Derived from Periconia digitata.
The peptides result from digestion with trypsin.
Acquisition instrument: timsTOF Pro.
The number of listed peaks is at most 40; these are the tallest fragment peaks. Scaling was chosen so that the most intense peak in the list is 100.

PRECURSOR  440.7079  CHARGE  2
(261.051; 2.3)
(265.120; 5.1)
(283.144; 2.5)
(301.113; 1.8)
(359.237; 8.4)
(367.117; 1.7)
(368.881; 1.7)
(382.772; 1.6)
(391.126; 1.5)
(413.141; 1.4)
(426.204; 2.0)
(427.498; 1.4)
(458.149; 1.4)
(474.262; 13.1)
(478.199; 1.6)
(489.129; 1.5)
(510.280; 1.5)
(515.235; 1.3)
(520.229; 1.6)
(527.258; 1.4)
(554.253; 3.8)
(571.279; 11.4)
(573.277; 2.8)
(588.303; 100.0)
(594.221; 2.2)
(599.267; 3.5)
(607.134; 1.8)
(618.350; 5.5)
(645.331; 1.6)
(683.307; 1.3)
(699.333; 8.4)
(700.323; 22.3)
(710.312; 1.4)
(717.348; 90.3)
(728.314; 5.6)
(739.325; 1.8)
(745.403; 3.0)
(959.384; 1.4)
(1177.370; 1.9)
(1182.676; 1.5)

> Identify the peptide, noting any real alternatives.
* YENDALR (confidence 99%)

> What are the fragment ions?
359.237: y3 | 474.262: y4 | 588.303: y5 | 717.348: y6 | 571.279: y5-NH3 | 699.333: y6-H2O | 700.323: y6-NH3 | 265.120: a2 | 301.113: internal NDA

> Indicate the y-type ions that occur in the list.
y3, y4, y5 and y6.

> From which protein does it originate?
Mitochondrial-processing peptidase subunit alpha (PDIGIT_LOCUS3208, A0A9W4XIX5), residues 81 to 87.

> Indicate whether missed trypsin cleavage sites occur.
No site was missed.

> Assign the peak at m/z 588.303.
The ion at m/z 588.303 is y5, corresponding to the last 5 residues (NDALR), charge 1+.